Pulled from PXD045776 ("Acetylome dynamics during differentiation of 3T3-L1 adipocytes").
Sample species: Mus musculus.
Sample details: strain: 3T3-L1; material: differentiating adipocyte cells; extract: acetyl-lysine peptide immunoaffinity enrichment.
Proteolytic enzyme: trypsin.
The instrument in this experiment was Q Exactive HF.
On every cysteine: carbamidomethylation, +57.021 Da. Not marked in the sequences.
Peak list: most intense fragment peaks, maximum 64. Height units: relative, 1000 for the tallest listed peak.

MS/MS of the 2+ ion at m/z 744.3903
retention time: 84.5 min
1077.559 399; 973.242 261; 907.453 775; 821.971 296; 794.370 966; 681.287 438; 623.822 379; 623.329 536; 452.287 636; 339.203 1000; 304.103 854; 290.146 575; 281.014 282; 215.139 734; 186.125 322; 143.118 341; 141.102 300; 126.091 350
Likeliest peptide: EIPAK(+42.01)IIFEDDR (prob. 0.99)
Calculated mass: 1486.7668 Da; Share of listed intensity explained: 71%; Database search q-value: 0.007; Species: Mus musculus; Order taken from the database: E1-I2, P3-A4, F8-D10, D11-R12
Fragment assignments: imm(K(ac)-NH3) (126.091) | imm(K(ac)) (143.118) | a2 (215.139) | y2 (290.146) | PAK(+42.01) internal (339.203) | IPAK(+42.01) internal (452.287) | y10++ (623.329) | y5 (681.287) | y6 (794.370) | y7 (907.453) | y8 (1077.559)